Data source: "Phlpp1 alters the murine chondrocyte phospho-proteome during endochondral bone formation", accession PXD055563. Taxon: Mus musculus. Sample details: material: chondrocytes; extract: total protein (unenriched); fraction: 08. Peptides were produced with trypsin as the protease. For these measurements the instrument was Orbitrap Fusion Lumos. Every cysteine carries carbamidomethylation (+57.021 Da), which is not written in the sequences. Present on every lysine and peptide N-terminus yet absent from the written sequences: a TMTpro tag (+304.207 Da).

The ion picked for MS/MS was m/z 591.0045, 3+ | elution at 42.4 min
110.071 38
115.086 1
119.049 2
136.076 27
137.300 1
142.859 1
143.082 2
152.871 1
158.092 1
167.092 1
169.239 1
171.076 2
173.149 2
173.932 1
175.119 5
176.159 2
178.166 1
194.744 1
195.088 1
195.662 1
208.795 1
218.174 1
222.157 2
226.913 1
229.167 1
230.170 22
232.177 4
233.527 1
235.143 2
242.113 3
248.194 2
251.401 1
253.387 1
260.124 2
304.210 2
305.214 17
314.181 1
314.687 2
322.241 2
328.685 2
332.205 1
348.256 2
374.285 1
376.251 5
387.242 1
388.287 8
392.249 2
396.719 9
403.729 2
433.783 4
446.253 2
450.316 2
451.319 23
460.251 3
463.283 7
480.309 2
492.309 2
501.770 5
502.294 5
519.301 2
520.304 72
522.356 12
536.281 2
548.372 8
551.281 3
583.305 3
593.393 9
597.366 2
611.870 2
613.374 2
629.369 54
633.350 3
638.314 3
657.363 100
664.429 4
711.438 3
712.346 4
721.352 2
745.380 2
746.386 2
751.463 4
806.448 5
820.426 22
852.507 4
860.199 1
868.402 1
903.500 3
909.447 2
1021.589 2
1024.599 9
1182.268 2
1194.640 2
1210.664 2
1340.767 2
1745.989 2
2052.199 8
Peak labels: y1 +K = 451.319 | y2 +A = 522.356 | y3 +A = 593.393 | y4 +A = 664.429 | y5 +S = 751.463 | y6 +T = 852.507 | b1 +A = 376.251 | b2 +S = 463.283 | b3 +G = 520.304 | b4 +H = 657.363 | b5 +Y = 820.426 | b6^2 +V = 460.251 | b3-18 = 502.294 | b7-18^2 = 501.770 | a1 = 348.256 | a3 = 492.309 | a4 = 629.369 | internal AA-28 = 115.086 | internal AA = 143.082 | internal GH-28 = 167.092 | internal GH = 195.088 | internal TSA-18 = 242.113 | internal TSA = 260.124 | H immonium = 110.071 | Y immonium = 136.076 | cleaved tag = 305.214
Candidate peptides:
* ASGHYVTSAAAK, 0.99
Modifications: only the fixed ones
Chemical formula: C66[13C]14H129N17[15N]4O23
Error: -0.3 ppm
Bonds covered: 11 of 11
Protein match: Cordon-bleu protein-like 1 (Cobll1, Q3UMF0)
Protein positions: 957-968
Taxon: Mus musculus
Measured neutral mass: 1769.992 Da
Order not shown by the fragments: none